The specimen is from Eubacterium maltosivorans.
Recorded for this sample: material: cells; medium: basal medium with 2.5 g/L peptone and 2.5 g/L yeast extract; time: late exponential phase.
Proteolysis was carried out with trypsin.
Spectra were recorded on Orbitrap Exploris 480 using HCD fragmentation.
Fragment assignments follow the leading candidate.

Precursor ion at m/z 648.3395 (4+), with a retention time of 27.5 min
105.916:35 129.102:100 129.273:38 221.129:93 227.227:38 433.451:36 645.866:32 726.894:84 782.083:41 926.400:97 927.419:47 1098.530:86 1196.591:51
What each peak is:
1098.53 y9
726.89 y12²⁺
926.40 b7
221.13 a2
Peptide: TFYRDQDIVILKPQNPNFEPR 60%
Neutral mass: 2589.329 Da